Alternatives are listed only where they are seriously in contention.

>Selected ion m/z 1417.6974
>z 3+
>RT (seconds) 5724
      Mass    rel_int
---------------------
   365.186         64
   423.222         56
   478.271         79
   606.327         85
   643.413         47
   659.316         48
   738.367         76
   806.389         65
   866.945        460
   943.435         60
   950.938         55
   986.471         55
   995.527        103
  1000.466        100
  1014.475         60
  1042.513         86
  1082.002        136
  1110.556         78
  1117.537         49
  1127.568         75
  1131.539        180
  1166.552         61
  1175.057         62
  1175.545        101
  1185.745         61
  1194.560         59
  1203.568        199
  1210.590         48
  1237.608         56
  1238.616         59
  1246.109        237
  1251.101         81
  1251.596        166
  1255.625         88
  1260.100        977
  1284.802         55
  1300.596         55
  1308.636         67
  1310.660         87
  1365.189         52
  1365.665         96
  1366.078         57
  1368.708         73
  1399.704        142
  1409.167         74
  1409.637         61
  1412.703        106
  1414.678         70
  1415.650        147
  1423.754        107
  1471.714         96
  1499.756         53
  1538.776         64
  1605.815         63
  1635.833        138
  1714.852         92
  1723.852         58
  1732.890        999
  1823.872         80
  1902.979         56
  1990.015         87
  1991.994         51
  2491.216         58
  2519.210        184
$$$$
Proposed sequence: KAESGWFHVEEDRNTNVYVSGLPPDITVDEFIQLMSK [very high, 99%]
PTMs: none
Molecular formula: C190H288N48O61S
Theoretical neutral mass: 4250.0630 Da
Intensity explained: 72%
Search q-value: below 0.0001
Species: Homo sapiens
Neutral mass: 4250.070 Da
Order not shown by the fragments: K1-W6, R13-N16, T27-V28, E30-I32, M35-K37
Fragment ions:
y3: 365.186
internal LPPD: 423.222
y4: 478.271
y5: 606.327
b6: 659.316
b7: 806.389
y15++: 866.945
b8: 943.435
b16++: 950.938
y8: 995.527
b17++: 1000.466
b9: 1042.513
b18++: 1082.002
y9: 1110.556
b19++: 1131.539
b20-NH3++: 1166.552
b20++: 1175.057
b21-H2O++: 1194.560
b21++: 1203.568
b22-H2O++: 1251.101
b22-NH3++: 1251.596
b22++: 1260.100
b11: 1300.596
b23++: 1308.636
y11: 1310.660
b25++: 1414.678
b12: 1415.650
y12: 1423.754
y13: 1538.776
y14: 1635.833
y15-H2O: 1714.852
y15: 1732.890
y17: 1902.979
y18: 1990.015
a22: 2491.216
b22: 2519.210

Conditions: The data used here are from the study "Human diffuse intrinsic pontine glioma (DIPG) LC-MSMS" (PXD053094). Sample: Homo sapiens. Sample details: material: anti-Flag immunoprecipitate from whole-cell lysate; extract: Flag affinity pull-down, SDS-PAGE gel bands. Proteins were subjected to digestion with trypsin. Note that the data were acquired on Q Exactive HF with HCD fragmentation.